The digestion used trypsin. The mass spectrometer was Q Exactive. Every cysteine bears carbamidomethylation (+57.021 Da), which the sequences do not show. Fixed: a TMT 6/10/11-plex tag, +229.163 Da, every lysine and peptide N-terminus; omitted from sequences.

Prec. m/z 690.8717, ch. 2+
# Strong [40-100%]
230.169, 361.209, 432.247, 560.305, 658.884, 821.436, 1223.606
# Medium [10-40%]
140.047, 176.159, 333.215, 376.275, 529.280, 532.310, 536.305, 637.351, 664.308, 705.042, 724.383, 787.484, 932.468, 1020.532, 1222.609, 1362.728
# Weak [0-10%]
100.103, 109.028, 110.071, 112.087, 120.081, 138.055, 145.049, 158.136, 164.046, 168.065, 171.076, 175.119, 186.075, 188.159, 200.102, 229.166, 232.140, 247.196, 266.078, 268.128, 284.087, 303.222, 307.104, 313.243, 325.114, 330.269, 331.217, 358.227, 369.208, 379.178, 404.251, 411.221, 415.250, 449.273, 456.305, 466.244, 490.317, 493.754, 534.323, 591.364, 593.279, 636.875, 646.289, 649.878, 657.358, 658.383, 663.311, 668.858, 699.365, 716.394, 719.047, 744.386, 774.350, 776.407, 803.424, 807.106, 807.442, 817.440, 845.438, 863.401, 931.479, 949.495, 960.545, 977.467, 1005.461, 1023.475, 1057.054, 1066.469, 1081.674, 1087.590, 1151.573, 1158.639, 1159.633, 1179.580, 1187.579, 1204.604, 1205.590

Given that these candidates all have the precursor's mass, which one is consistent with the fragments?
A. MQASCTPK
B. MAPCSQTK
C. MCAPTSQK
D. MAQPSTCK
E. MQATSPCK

Candidate D: MAQPSTCK. The counts of b and y ions that match are 7 for A, 6 for B, 5 for C, 15 for D and 9 for E.

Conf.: 0.99
Assigned peaks: intact tag = 230.169, y5 = 821.436, b3 = 560.305, b2 = 432.247, b1 = 361.209, a1 = 333.215, a3 = 532.310, y7 = 1020.532, y1 = 376.275, y2 = 536.305, y3 = 637.351, y6-NH3 = 932.468, y4 = 724.383, a2 = 404.251, y6 = 949.495, b6 = 845.438, y5-H2O = 803.424, y6-H2O = 931.479, b5 = 744.386, y6-H2O++ = 466.244, y5++ = 411.221, internal AQ = 200.102, b7 = 1005.461, a6 = 817.440, a7 = 977.467, b4 = 657.358, a5 = 716.394